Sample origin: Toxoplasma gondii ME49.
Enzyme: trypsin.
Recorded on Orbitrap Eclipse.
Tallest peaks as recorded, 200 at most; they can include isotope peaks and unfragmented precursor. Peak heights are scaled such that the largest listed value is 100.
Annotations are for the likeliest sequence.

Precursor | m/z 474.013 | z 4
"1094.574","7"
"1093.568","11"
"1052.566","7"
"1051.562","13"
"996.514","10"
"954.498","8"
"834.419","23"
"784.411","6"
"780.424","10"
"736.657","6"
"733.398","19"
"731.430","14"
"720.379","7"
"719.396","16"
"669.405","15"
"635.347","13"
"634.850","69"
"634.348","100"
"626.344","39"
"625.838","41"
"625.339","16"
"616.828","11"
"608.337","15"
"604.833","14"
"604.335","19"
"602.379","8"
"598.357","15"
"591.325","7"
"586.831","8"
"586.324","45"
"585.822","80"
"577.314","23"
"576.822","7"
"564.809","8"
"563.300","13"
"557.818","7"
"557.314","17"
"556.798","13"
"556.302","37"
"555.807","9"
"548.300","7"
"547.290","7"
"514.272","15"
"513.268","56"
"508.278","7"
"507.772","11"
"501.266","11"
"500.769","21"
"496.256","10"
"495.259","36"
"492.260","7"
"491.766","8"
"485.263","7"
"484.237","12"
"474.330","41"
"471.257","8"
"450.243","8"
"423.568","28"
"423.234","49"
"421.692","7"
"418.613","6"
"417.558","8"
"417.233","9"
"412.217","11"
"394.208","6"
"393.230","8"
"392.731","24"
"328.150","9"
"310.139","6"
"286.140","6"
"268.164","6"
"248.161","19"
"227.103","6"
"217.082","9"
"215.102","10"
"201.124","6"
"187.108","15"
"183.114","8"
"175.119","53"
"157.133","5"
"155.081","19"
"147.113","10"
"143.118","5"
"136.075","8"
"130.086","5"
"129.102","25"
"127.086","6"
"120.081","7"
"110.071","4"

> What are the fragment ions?
y11++ 634.348, y10++ 585.822, y11++ isotope 634.850, b5 513.268, y1 175.119, y11+++ 423.234, y10++ isotope 586.324, y11-NH3++ 625.838, y11-NH3++ isotope 626.344, b5-H2O 495.259, y11+++ isotope 423.568, y6++ 392.731, y10-NH3++ 577.314, y8++ 500.769, internal GP 155.081, b14++ 733.398, y9++ 557.314, y11-H2O++ 625.339, b5 isotope 514.272, b6-H2O 608.337, y11++ 2nd isotope 635.347, internal PGLTD 484.237, b4 412.217, y8++ isotope 501.266, b8 780.424, internal TD 217.082, internal PET 328.150, y7++ 450.243, y8-H2O++ 491.766, y10++ 2nd isotope 586.831, y6++ isotope 393.230, y9++ isotope 557.818, y9-H2O++ 548.300, y8-NH3++ 492.260, y10-H2O++ 576.822, b4-H2O 394.208, internal PE 227.103, internal IPG 268.164, internal PET-H2O 310.139, internal GP-CO 127.086

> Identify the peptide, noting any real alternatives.
KGPETIPGLTDAERPRR - 99%